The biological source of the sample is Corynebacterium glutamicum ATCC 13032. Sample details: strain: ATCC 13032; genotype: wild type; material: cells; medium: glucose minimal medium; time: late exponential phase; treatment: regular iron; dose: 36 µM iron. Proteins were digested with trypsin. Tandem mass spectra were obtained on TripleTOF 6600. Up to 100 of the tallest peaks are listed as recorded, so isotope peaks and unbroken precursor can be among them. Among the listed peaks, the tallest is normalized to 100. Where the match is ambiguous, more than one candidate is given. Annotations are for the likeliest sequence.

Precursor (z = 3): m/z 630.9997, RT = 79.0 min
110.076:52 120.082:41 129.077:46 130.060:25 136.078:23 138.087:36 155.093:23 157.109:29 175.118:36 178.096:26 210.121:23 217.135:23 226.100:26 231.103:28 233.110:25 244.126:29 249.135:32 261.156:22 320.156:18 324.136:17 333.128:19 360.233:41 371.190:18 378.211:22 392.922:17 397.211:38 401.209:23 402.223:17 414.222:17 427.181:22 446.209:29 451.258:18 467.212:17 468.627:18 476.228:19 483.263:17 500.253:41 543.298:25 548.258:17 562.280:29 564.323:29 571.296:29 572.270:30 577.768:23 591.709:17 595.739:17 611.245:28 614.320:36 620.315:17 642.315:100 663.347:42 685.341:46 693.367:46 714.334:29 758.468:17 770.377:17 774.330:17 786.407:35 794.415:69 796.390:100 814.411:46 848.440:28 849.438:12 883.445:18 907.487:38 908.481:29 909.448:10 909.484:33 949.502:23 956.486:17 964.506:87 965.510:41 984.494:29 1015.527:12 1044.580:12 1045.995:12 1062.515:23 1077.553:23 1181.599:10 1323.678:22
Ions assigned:
* 175.118 = y1
* 564.323 = y4
* 693.367 = y5
* 794.415 = y6
* 907.487 = y7
* 964.506 = y8
* 500.253 = b4
* 571.296 = b5
* 642.315 = b6
* 814.411 = b8
* 984.494 = b10
* 157.109 = y1-H2O
* 796.390 = b8-H2O
* 909.484 = b9-H2O
* 1181.599 = b12-NH3
* 786.407 = a8
* 120.082 = F immonium
* 965.510 = y8 13C
Candidate: RVDEAAATLGLTEFLER
Certainty: very strong
Modified residues: none
Elemental formula: C82H135N23O28
Bond coverage: 10 of 16
Protein's organism: Corynebacterium glutamicum
Measured neutral mass: 1889.977 Da
Stretches of unproven order: R1-E4, A7-T8, F14-E16